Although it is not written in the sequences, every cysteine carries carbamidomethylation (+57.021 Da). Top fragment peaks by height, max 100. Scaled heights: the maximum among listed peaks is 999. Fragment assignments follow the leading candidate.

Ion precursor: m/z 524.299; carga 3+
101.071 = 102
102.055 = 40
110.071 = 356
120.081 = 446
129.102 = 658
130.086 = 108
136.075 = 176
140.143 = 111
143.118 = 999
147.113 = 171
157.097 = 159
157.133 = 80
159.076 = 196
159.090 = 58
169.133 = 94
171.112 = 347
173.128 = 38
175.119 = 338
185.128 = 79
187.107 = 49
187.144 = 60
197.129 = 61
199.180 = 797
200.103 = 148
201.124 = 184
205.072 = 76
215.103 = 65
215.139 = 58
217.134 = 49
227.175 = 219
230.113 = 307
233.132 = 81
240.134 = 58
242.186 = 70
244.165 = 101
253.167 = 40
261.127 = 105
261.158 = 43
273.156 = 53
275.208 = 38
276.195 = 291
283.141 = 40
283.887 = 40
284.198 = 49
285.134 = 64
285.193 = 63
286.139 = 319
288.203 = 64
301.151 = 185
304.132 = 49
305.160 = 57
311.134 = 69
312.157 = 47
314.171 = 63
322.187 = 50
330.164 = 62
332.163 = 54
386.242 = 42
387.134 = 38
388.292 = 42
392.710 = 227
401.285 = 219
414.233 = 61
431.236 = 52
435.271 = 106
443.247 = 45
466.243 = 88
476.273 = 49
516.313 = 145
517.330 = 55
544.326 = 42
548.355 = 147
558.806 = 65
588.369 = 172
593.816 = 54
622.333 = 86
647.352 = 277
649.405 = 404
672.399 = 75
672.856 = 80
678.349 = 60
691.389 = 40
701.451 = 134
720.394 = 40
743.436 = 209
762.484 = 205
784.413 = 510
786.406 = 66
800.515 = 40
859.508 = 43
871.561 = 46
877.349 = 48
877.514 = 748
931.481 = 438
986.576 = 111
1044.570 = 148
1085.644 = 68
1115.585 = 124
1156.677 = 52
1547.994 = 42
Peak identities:
mz,ion
110.07,Imm-H
120.08,Imm-F
175.12,y1
199.18,a2
200.10,internal GAA
227.18,b2
230.11,internal TGA
288.20,y2
301.15,internal TGAA
392.71,y6^2
401.29,y3
466.24,y7^2
516.31,y4
593.82,y10^2
622.33,y11^2
647.35,y5
672.86,y12^2
720.39,y13-H2O^2
784.41,y6
931.48,y7
1044.57,y8
Top candidate: LLTGAALFHMDLLR
Assignment confidence: almost certain, 99%
PTMs: none
Formula: C72H119N19O18S
Calculated monoisotopic mass: 1569.8701 Da
Species: Homo sapiens
Neutral mass: 1569.875 Da
Order not fixed by the main ion series: none

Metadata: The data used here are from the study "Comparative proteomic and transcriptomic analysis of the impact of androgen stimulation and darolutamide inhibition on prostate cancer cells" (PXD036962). The sample was taken from Homo sapiens. Sample details: strain: VCaP; material: prostate cancer cell line. Digestion of the proteins employed trypsin. Acquisition: HCD on Q Exactive Plus.